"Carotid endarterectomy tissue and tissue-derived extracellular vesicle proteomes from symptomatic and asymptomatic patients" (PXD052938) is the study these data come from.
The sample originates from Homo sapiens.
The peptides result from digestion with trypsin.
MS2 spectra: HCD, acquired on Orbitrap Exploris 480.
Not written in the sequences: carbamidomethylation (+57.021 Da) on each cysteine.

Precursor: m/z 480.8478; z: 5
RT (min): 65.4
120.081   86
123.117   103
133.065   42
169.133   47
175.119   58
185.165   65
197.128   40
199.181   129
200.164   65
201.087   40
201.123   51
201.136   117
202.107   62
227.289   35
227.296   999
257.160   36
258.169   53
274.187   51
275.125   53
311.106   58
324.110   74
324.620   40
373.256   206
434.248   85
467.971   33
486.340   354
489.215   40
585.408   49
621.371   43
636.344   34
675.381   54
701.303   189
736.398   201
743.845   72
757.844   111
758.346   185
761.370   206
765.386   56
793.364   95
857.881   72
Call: HHSDLYSHYFGGLAETVLVVR
Conf.: 99%
Other candidates: nothing close
Elemental formula: C110H162N30O31; Error: +0.2 ppm; Share of listed intensity explained: 36%; Bond coverage: 11 of 20; Source protein: Amine oxidase [copper-containing] 3 (AOC3, Q16853); Protein's organism: Homo sapiens; Neutral mass: 2399.203 Da; Order not fixed by the main ion series: S3-H8, Y9-G12
Annotation:
120.081   86 = imm(F)
123.117   103 = ?
133.065   42 = ?
169.133   47 = ?
175.119   58 = y1
185.165   65 = ?
197.128   40 = ?
199.181   129 = ?
200.164   65 = ?
201.087   40 = ?
201.123   51 = ?
201.136   117 = ?
202.107   62 = ?
227.289   35 = ?
227.296   999 = ?
257.160   36 = y2-NH3
258.169   53 = ?
274.187   51 = y2
275.125   53 = b2
311.106   58 = ?
324.110   74 = ?
324.620   40 = ?
373.256   206 = y3
434.248   85 = ?
467.971   33 = ?
486.340   354 = y4
489.215   40 = b8(2+)
585.408   49 = y5
621.371   43 = ?
636.344   34 = ?
675.381   54 = ?
701.303   189 = b12(2+)
736.398   201 = ?
743.845   72 = ?
757.844   111 = b13(2+)
758.346   185 = b13(2+) M+1
761.370   206 = ?
765.386   56 = ?
793.364   95 = b14(2+)
857.881   72 = b15(2+)